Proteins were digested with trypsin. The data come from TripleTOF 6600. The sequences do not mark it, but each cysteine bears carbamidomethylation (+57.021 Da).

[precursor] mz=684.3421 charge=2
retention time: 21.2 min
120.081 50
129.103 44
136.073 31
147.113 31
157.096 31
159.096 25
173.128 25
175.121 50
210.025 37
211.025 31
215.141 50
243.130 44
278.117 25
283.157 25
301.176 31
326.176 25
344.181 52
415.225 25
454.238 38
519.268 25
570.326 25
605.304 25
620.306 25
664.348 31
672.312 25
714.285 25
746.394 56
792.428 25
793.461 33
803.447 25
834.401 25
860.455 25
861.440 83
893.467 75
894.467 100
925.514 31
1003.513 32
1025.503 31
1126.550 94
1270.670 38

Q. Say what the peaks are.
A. y1 +R = 175.121, y6 = 746.394, y7 +F = 893.467, b2 +IE = 243.130, b3 +T = 344.181, b3-H2O = 326.176, a2 = 215.141, imm(F) = 120.081, imm(Y) = 136.073

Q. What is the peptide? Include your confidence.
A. IETMFGTIHYR
Confidence: 0.98
Other candidates: -

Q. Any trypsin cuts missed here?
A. No missed cleavages.

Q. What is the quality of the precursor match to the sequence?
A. That is an error of -0.5 ppm, since the calculated m/z is 684.3425.